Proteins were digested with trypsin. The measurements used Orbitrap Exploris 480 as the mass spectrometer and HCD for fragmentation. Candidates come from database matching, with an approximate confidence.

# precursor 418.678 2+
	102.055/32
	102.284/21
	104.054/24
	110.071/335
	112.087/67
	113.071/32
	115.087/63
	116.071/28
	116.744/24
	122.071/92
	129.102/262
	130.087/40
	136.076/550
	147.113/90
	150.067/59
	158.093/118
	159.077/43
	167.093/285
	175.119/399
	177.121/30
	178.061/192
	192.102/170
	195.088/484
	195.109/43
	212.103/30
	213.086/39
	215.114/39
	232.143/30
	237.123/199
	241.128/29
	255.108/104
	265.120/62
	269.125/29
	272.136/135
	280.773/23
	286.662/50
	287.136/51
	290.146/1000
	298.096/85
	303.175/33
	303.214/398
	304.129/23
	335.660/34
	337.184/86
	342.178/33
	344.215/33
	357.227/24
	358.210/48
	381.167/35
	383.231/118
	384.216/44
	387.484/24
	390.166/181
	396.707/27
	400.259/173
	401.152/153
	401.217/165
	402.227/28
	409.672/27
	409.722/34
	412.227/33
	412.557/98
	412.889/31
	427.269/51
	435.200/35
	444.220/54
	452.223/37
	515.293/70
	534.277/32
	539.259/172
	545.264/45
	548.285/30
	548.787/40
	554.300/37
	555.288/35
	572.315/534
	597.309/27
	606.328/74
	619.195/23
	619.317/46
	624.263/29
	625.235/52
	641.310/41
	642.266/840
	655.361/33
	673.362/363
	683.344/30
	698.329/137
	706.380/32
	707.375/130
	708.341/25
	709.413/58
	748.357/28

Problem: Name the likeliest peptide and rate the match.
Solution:
#1 GHCSYNR, 0.99

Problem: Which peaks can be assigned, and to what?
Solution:
642.266  y5
136.076  Y immonium
195.088  b2
175.119  y1
110.071  H immonium
167.093  a2
390.166  y6 2+
539.259  y4
272.136  y2-NH3
158.093  y1-NH3
298.096  b3
112.087  R-NH3 immonium
625.235  y5-NH3
452.223  y3
435.200  y3-NH3
409.672  parent-H2O 2+

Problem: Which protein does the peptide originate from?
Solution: exo-alpha-sialidase (Amuc_1547, B2ULI1), residues 410 to 416.

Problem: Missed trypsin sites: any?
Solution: None present.

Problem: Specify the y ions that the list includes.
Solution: y1, y3, y4, y5 and y6.